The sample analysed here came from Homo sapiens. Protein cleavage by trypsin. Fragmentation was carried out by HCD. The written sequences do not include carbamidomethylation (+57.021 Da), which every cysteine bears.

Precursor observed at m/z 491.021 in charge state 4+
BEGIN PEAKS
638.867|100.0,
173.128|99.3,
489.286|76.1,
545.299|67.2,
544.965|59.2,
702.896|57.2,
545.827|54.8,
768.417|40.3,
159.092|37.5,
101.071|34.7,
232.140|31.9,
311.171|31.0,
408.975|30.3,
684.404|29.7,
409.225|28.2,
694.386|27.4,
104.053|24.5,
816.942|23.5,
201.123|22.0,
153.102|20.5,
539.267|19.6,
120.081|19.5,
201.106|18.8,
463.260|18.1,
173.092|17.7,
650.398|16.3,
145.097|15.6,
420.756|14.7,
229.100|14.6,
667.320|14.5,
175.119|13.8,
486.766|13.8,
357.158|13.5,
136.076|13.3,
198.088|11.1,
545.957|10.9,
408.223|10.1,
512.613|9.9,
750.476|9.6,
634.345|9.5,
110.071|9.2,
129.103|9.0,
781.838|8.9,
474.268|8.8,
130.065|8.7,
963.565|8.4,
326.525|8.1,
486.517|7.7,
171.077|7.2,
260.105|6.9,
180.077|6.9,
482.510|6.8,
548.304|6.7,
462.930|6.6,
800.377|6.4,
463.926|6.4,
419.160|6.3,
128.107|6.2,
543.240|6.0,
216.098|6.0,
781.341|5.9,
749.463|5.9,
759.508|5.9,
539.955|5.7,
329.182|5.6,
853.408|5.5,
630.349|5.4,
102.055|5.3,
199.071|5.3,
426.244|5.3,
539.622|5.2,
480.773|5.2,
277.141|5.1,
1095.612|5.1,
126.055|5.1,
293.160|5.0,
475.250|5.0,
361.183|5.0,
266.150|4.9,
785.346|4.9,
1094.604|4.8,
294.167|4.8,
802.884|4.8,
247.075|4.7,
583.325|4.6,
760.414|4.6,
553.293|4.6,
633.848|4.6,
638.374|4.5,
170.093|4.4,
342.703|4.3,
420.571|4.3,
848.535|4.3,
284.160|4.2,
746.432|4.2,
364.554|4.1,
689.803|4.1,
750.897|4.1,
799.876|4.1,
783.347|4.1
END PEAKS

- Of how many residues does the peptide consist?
  A total of 16 residues.

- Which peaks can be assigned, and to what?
  175.119: y1 +R
232.140: y2 +G
361.183: y3 +E
474.268: y4 +L
684.404: y6 +PL
342.703: y6^2
420.756: y7^2 +R
489.286: y8^2 +H
326.525: y8^3
545.827: y9^2 +L
638.867: y10^2 +W
426.244: y10^3
702.896: y11^2 +Q
768.417: y12^2 +M
512.613: y12^3
816.942: y13^2 +P
544.965: y13^3
408.975: y13^4
216.098: b2 +QS
329.182: b3 +L
480.773: y8-NH3^2
630.349: y10-NH3^2
694.386: y11-NH3^2
198.088: b2-H2O
199.071: b2-NH3
311.171: b3-H2O
408.223: b4-H2O
539.267: b5-H2O
667.320: b6-H2O
853.408: b7-H2O
101.071: a1
486.517: precursor-H2O^4
486.766: precursor-NH3^4
173.128: int. SL-CO
201.106: int. PM-CO
201.123: int. SL
229.100: int. PM
260.105: int. MQ
294.167: int. HR
357.158: int. PMQ
543.240: int. PMQW
102.055: immonium E
104.053: immonium M
110.071: immonium H
159.092: immonium W
409.225: y13^4 isotope
545.299: y13^3 isotope

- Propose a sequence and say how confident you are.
  QSLPMQWLHRPLLEGR [0.99]